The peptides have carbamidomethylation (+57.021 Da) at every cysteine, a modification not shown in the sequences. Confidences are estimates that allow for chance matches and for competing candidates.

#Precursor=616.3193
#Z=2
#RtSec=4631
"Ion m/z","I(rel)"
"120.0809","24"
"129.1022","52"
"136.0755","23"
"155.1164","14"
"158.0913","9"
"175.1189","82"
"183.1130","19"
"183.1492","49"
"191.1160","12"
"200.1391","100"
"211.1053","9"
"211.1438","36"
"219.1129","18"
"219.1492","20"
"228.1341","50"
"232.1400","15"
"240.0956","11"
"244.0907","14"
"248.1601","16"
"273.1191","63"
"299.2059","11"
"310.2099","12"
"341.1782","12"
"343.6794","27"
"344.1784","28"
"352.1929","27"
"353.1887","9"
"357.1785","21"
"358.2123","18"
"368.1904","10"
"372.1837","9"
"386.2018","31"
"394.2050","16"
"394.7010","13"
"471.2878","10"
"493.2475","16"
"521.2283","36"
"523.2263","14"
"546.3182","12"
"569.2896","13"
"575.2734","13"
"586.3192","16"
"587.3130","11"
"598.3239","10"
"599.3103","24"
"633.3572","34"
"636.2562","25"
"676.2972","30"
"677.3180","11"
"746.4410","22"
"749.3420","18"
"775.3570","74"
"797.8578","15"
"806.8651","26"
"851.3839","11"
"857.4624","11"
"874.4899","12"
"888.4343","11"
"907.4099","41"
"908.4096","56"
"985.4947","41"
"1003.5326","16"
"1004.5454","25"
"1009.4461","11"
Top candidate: FVPIVAEEDGR - 99%
Elemental formula: C55H86N14O18
Explained intensity: 20%
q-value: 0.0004
Protein: ATP-sensitive inward rectifier potassium channel 11 (Kcnj11, Q61743)
Location: 315-325
Organism: Mus musculus
Measured neutral mass: 1230.624 Da
Residues the ladder does not order: F1-V2, V5-D9
Ions assigned:
F immonium 120.0809
y1-NH3 158.0913
y1 175.1189
a2 219.1492
y2 232.1400
internal VPI 310.2099
y9^2 493.2475
y7 775.3570
y8 888.4343
y9 985.4947

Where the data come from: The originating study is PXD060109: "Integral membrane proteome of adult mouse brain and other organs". Source organism: Mus musculus. Recorded for this sample: genotype: wild type; material: skeletal muscle; extract: integral membrane fraction (carbonate-extracted); time: adult. Proteolysis was carried out with trypsin.